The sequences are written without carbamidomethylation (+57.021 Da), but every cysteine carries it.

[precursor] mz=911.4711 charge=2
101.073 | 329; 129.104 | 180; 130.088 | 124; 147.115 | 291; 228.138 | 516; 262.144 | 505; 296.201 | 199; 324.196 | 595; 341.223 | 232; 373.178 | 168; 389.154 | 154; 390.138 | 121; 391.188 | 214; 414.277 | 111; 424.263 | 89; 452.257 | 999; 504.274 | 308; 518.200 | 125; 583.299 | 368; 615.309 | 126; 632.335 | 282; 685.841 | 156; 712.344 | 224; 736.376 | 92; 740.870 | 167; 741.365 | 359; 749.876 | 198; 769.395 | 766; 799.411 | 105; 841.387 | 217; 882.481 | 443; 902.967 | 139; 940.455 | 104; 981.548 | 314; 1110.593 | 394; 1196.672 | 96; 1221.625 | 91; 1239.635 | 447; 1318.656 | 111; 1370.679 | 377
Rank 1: [Gln->pyro-Glu]-QLVQMEEVIHQLEDK
Match probability: 0.99
Modifications: cyclisation to pyroglutamate on the N-terminus
Molecular formula: C79H128N20O27S
Matched intensity: 97%
Backbone bonds with an ion: 13 of 14
Protein match: Chromosome partition protein Smc (smc, A0A2X0QQ28)
Position in protein: 685-699
Organism: Brochothrix thermosphacta
Residues the ladder does not order: Q1-L2
Fragment assignments:
imm(Q)	101.07
y1-H2O	129.10
y1-NH3	130.09
y1	147.12
internal VQ	228.14
y2	262.14
a3	296.20
b3	324.20
internal LVQ	341.22
y3-H2O	373.18
internal QME	389.15
internal MEE	390.14
y3	391.19
a4	424.26
b4	452.26
y4	504.27
internal QMEE	518.20
b5	583.30
y5-NH3	615.31
y5	632.34
y11++	685.84
b6	712.34
y12-H2O++	740.87
y12-NH3++	741.37
y12++	749.88
y6	769.40
y13++	799.41
b7	841.39
y7	882.48
precursor-NH3++	902.97
b8	940.46
y8	981.55
y9	1110.59
y10-H2O	1221.63
y10	1239.64
b11	1318.66
y11	1370.68

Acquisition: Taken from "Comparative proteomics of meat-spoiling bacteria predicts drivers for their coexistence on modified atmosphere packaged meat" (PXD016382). The sample: material: bacterial cells; medium: meat simulation medium; time: exponential growth phase. The peptides come from proteins digested with trypsin. These are HCD spectra acquired on Q Exactive HF-X.